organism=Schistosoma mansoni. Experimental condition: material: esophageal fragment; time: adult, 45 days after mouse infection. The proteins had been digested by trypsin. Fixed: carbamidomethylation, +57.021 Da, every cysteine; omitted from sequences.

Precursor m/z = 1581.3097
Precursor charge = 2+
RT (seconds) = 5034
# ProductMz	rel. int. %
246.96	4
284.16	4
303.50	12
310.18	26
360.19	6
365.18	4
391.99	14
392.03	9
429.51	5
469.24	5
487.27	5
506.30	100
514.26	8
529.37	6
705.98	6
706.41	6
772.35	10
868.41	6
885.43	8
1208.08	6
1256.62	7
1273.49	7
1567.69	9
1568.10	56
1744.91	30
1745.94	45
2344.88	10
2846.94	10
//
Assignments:
y2	310.18
y4	506.30
y6	706.41
y16	1744.91
b5	514.26
b7	772.35
b8	885.43
b8-NH3	868.41
PVY internal	360.19
Putative peptide: TNANIEEISVQAFPGINVGSDLWSIPVYK (prob. 0.90)
Modified residues: none; Chemical formula: C144H221N35O45; Calculated mass: 3160.6081 Da; Precursor mass error: -1.0 ppm; Explained intensity: 47%; Backbone bonds with an ion: 7 of 28; Precursor neutral mass: 3160.605 Da; Order not fixed by the main ion series: T1-I5, S9-F13, P14-W23, S24-I25, P26-V27, Y28-K29